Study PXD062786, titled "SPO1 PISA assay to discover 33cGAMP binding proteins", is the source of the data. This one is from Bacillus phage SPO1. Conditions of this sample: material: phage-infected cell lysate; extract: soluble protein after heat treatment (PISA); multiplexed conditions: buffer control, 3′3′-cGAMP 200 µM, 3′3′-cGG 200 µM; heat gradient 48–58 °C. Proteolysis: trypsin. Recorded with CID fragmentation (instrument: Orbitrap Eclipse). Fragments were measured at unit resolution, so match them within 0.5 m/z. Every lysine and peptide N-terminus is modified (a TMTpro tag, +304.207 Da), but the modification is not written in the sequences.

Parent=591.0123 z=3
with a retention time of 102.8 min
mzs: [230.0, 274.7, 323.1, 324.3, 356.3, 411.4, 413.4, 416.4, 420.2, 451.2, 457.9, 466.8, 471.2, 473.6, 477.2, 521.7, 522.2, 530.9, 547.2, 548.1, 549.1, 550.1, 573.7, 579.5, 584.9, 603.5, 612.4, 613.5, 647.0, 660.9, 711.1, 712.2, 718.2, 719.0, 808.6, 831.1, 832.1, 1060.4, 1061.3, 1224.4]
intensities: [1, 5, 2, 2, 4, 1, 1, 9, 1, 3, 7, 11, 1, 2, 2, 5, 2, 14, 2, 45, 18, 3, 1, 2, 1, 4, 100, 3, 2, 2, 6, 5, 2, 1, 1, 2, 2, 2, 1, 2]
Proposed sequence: DGAVALTQYPK (near certain, 99%)
PTMs: only the fixed ones; Theoretical neutral mass: 1770.0173 Da; Mass error: -1.2 ppm; Share of listed intensity explained: 70%; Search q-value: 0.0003; Measured neutral mass: 1770.015 Da
Annotated peaks:
356.3: y3 2+
416.4: b6 2+
451.2: y1
466.8: b7 2+
521.7: b8-H2O 2+
530.9: b8 2+
548.1: y2 or b3
612.4: y8 2+ or b9 2+
718.2: b5
1060.4: b8
1061.3: b8 13C